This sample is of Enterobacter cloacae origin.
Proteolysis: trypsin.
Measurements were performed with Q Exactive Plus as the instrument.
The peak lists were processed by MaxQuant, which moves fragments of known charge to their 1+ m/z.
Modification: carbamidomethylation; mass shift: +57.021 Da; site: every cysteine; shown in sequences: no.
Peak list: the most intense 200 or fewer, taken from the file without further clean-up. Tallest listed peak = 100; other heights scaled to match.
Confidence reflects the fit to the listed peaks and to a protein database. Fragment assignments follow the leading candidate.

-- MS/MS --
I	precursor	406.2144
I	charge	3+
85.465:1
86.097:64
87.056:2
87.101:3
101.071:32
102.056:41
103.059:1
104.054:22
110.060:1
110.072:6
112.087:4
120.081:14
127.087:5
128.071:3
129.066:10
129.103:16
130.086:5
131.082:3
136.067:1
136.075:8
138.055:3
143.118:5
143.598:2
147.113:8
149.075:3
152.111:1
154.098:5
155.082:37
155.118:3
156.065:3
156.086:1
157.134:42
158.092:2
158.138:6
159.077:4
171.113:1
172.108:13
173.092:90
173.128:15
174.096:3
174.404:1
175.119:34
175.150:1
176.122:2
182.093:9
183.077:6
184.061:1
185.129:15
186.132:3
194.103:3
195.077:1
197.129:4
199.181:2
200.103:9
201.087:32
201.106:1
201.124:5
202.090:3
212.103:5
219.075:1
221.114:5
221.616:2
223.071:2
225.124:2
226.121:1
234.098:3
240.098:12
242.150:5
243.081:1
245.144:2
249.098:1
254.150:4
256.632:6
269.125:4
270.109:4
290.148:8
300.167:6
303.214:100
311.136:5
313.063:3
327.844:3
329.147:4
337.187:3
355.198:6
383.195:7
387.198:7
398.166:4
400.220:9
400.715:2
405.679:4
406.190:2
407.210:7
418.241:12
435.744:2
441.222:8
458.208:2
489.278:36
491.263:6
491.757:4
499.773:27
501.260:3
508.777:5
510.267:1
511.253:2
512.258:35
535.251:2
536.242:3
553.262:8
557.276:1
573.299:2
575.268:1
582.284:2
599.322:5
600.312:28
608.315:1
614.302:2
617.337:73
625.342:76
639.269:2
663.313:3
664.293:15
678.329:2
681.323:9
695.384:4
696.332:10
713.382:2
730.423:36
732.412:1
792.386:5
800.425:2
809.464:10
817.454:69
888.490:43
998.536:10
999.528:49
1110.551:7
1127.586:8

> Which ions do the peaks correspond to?
175.119 -> y1, 303.214 -> y2, 152.111 -> y2++, 418.241 -> y3, 489.278 -> y4, 245.144 -> y4++, 617.337 -> y5, 730.423 -> y6, 817.454 -> y7, 888.490 -> y8, 508.777 -> y9++, 573.299 -> y10++, 201.087 -> b2, 329.147 -> b3, 158.092 -> y1-NH3, 143.598 -> y2-NH3++, 599.322 -> y5-H2O, 600.312 -> y5-NH3, 300.167 -> y5-H2O++, 800.425 -> y7-NH3, 400.715 -> y7-NH3++, 435.744 -> y8-H2O++, 998.536 -> y9-H2O, 999.528 -> y9-NH3, 499.773 -> y9-H2O++, 1127.586 -> y10-H2O, 183.077 -> b2-H2O, 311.136 -> b3-H2O, 582.284 -> b6-H2O, 173.092 -> a2, 131.082 -> int(AS-CO), 159.077 -> int(AS), 172.108 -> int(QA-CO), 173.128 -> int(SL-CO), 200.103 -> int(QA), 201.124 -> int(SL), 242.150 -> int(LQ), 400.220 -> int(QASL), 86.097 -> immonium L/I, 101.071 -> immonium Q, 102.056 -> immonium E, 112.087 -> immonium R-NH3, 87.101 -> immonium L/I isotope, 103.059 -> immonium E isotope, 174.096 -> a2 isotope, 176.122 -> y1 isotope, 201.106 -> int(QA) isotope, 202.090 -> b2 isotope

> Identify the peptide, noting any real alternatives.
AEQASLQADKR (confidence 99%)

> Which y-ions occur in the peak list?
y1, y2, y3, y4, y5, y6, y7, y8, y9 and y10.

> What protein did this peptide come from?
Metalloprotease PmbA (TUM16652_44490, A0ABD0C0J1), residues 167 to 177; the same sequence is also encoded elsewhere (other genes: 7).